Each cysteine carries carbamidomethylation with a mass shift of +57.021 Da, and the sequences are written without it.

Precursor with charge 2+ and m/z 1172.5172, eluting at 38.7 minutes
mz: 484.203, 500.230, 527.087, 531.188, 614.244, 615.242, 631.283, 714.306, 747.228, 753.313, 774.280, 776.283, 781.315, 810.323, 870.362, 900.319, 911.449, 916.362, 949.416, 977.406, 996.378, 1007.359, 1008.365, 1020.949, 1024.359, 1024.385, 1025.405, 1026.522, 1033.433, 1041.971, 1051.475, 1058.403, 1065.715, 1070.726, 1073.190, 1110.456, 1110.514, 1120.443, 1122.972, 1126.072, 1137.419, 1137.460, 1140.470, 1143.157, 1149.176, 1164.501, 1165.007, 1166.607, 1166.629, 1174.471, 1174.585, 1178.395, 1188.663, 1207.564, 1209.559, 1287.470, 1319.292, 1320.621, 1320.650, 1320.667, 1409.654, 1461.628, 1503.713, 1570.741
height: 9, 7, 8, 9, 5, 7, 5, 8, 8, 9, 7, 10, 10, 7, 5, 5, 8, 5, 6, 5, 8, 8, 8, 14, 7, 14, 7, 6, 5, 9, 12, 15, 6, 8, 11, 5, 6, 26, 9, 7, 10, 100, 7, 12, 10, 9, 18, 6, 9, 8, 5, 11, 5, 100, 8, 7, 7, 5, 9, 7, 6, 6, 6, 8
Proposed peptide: DQNQQCSYIPGSVDNYQTAR
Match confidence: 90%
Modifications: only the fixed ones
Formula: C96H146N30O37S
Error: +0.5 ppm
Intensity explained: 34%
Backbone bonds with an ion: 5 of 19
Protein: Calcium-activated potassium channel subunit beta-1 (KCNMB1, Q16558)
Protein's organism: Homo sapiens
Residues the ladder does not order: D1-Q5, S7-Y8, G11-R20
Ions assigned: b5 614.244 | b6 774.280 | y18-H2O++ 1041.971 | y10 1110.514 | b9 1137.460 | y11 1207.564 | y12 1320.650 | y14 1570.741

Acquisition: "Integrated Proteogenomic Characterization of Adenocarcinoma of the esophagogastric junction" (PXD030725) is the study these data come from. Sampled organism(s): Homo sapiens. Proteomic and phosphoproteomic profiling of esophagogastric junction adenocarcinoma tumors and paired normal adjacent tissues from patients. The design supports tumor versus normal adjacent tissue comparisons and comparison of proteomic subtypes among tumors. The digesting enzyme was trypsin. The measurements were made on autoflex.